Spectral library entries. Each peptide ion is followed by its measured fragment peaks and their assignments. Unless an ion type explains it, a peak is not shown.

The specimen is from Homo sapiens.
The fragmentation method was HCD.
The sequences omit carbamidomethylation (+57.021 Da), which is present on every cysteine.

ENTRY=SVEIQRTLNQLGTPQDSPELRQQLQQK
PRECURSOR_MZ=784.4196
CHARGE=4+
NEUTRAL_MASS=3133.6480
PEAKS
101.072 -> I=126 "Q immonium"
129.103 -> I=171 "y1-H2O"
147.113 -> I=162 "y1"
159.113 -> I=936 "a2"
187.108 -> I=438 "b2"
215.139 -> I=77 "internal-TL"
226.120 -> I=73 "internal-PQ"
243.109 -> I=107 "internal-NQ"
316.151 -> I=296 "b3"
341.145 -> I=102 "internal-PQD"
565.633 -> I=371 "y14(3+)"
565.968 -> I=564 "y14(3+) 13C"
585.318 -> I=270 "b10(2+)"
677.876 -> I=289 "y11(2+)"
735.388 -> I=150 "y12(2+)"
799.419 -> I=102 "y13(2+)"
847.945 -> I=999 "y14(2+)"
898.473 -> I=129 "y15(2+)"
917.983 -> I=197 "y16-H2O(2+)"
926.980 -> I=551 "y16(2+)"
940.506 -> I=78 "y24(3+)"
983.527 -> I=502 "y17(2+)"
1041.572 -> I=129 "b9"
1169.622 -> I=160 "b10"
$$$$
Match confidence: 99%

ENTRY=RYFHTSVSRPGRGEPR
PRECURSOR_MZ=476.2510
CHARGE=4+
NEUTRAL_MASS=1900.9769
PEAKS
110.071 -> I=999 "H immonium"
112.087 -> I=123 "R-NH3 immonium"
120.081 -> I=110 "F immonium"
136.076 -> I=131 "Y immonium"
157.108 -> I=107 "y1-H2O"
175.119 -> I=267 "y1"
255.145 -> I=99 "y2-NH3"
272.172 -> I=903 "y2"
302.653 -> I=193 "b4(2+)"
320.171 -> I=71 "b2"
344.172 -> I=68 "b5-H2O(2+)"
384.709 -> I=73 "y7(2+)"
387.688 -> I=77 "b6-H2O(2+)"
439.246 -> I=191 "a3"
467.240 -> I=419 "b3"
471.749 -> I=207 "precursor-H2O(4+)"
471.997 -> I=280 "precursor-NH3(4+)"
472.248 -> I=224 "precursor-NH3(4+) 13C"
497.762 -> I=99 "y9-NH3(2+)"
544.277 -> I=149 "b14(3+)"
547.298 -> I=76 "y10-NH3(2+)"
576.303 -> I=73 "a4"
582.633 -> I=97 "y15(3+)"
590.813 -> I=184 "y11-NH3(2+)"
599.326 -> I=80 "y11(2+)"
604.298 -> I=151 "b4"
641.338 -> I=151 "y12-NH3(2+)"
649.849 -> I=99 "y12(2+)"
$$$$
Match confidence: 99%